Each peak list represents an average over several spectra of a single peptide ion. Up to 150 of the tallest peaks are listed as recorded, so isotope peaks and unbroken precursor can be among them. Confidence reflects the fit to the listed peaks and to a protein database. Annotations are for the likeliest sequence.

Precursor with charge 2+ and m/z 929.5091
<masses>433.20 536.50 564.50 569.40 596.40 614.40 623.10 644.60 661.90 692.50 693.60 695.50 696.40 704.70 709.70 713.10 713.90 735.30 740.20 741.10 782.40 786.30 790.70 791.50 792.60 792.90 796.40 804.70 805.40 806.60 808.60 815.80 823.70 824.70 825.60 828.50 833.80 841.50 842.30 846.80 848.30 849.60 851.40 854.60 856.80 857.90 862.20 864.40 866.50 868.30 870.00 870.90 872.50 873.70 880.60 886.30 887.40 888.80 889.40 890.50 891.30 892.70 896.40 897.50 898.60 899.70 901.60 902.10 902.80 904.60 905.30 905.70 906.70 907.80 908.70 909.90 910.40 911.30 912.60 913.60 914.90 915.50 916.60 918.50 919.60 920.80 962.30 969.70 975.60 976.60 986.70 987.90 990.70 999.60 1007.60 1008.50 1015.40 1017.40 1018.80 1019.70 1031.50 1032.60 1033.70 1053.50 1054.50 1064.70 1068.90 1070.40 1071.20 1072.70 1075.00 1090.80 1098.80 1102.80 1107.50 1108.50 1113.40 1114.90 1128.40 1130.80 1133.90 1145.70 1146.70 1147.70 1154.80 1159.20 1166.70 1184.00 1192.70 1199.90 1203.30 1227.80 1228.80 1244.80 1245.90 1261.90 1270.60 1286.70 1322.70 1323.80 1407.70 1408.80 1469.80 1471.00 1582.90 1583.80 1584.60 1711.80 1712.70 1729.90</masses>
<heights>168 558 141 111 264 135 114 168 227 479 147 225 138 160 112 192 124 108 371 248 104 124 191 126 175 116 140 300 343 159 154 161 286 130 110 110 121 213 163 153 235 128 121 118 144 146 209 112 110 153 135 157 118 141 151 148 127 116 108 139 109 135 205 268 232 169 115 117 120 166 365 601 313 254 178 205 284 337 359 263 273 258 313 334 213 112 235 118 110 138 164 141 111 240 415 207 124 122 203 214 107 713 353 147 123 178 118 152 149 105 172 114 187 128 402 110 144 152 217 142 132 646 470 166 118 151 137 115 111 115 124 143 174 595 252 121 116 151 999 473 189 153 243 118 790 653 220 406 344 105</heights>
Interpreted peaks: 536.50 = y4, 692.50 = y5 +R, 805.40 = y6 +I, 918.50 = y7 +I, 1032.60 = y8 +N, 1145.70 = y9 +L, 1244.80 = y10 +V, 1407.70 = y11 +Y, 740.20 = y12++ +A, 1053.50 = b9, 1166.70 = b10 +I, 1322.70 = b11 +R, 1469.80 = b12 +F, 1582.90 = b13 +L, 1711.80 = b14 +E, 433.20 = b4-H2O, 693.60 = y5 isotope, 806.60 = y6 isotope, 919.60 = y7 isotope, 1033.70 = y8 isotope, 1054.50 = b9 isotope, 1146.70 = y9 isotope, 1245.90 = y10 isotope, 1323.80 = b11 isotope, 1408.80 = y11 isotope, 1471.00 = b12 isotope, 1583.80 = b13 isotope, 1712.70 = b14 isotope
Candidates, best first:
1. SYEAYVLNIIRFLEK: 0.99
Modifications: none; Molecular formula: C88H136N20O24; Theoretical neutral mass: 1857.0036 Da; Backbone bonds with an ion: 12 of 14

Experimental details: Sample species: Rattus norvegicus. Fragmentation was done with CID. Expect fragment mass errors of up to 0.5 m/z.